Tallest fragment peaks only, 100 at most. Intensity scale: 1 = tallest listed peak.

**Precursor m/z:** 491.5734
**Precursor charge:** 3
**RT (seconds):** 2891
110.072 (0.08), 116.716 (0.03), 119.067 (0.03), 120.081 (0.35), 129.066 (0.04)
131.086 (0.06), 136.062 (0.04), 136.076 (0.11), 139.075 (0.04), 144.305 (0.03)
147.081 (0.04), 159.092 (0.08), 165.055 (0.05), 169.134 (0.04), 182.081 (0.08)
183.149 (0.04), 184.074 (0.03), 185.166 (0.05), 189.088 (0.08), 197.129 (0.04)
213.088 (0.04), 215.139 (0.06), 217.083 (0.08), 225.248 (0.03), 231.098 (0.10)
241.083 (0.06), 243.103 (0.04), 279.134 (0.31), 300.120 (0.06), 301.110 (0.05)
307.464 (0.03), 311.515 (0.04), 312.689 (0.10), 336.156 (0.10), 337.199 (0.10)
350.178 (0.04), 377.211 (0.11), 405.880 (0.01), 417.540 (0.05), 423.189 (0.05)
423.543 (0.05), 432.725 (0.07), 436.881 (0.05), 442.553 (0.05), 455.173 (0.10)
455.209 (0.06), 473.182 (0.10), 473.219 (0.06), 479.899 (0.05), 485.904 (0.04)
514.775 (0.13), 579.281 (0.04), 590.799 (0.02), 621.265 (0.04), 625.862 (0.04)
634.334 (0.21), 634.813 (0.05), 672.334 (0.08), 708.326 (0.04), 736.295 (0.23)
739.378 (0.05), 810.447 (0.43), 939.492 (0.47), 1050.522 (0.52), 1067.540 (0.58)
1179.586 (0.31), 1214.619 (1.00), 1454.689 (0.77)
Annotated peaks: 337.199 -> y5²⁺; 810.447 -> y6 +H; 939.492 -> y7 +E; 1214.619 -> y9 +FQ; 672.334 -> y10²⁺ +E; 634.813 -> b10²⁺; 1050.522 -> y8-NH3; 241.083 -> b2-H2O; 231.098 -> a2; 110.072 -> imm H; 120.081 -> imm F; 159.092 -> imm W
First choice: EEFQEHRVGRW (near certain)
Explained intensity: 39% | Bonds covered: 6 of 10 | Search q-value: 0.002 | Source protein: tRNA (adenine(58)-N(1))-methyltransferase catalytic subunit TRMT61A (TRMT61A, Q96FX7) | Location: 146-156 | Precursor neutral mass: 1471.698 Da

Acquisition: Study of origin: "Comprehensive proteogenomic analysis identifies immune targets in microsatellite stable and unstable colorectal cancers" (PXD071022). The biological source of the sample is Homo sapiens. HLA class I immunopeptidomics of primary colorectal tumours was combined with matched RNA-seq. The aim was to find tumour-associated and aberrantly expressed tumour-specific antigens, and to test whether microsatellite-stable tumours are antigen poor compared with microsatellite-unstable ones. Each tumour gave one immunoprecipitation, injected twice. Sample details: material: primary tumor tissue (sigmoid colon); clinical group: colon adenocarcinoma; extract: HLA class I peptides (W6/32 immunoprecipitation). Which protease was used? None; the peptides were measured undigested. MS used: Orbitrap Ascend.